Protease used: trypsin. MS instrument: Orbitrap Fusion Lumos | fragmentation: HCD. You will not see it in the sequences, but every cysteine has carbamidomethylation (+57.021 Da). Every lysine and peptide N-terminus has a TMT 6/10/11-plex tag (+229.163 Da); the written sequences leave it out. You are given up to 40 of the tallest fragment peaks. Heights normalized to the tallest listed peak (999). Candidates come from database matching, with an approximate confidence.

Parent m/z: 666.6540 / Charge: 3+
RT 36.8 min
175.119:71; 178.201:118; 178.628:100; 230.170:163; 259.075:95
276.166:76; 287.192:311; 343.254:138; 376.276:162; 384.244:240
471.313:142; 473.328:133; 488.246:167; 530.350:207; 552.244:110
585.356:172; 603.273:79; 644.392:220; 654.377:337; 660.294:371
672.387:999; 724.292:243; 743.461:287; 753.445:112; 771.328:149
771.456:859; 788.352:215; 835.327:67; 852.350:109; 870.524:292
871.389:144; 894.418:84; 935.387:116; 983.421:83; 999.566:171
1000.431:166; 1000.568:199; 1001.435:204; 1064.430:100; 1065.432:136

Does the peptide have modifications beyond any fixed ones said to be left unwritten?
Yes, list oxidation on M9 and oxidation on M14.

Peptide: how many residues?
16 amino acid residues.

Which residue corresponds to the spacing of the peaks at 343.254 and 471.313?
The observed gap, 128.059, agrees with the residue mass of glutamine (Q), 128.059.

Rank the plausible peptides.
IQGGSVVEM[Oxidation]QGDEM[Oxidation]TR
Chance of being right: 0.99

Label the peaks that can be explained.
{"y1": 175.12, "whole tag": 230.17, "y2": 276.17, "b1": 343.25, "b2": 471.31, "y4-CH4SO": 488.25, "y4": 552.24, "b4": 585.36, "y5-CH4SO": 603.27, "a5": 644.39, "b5-H2O": 654.38, "y6-CH4SO": 660.29, "b5": 672.39, "y6": 724.29, "a6": 743.46, "b6-H2O": 753.45, "b6": 771.46, "y7-CH4SO": 788.35, "y7-NH3": 835.33, "y7": 852.35, "b7": 870.52, "y8-CH4SO": 935.39, "b8": 999.57, "b8 M+1": 1000.57, "y9-CH4SO": 1064.43}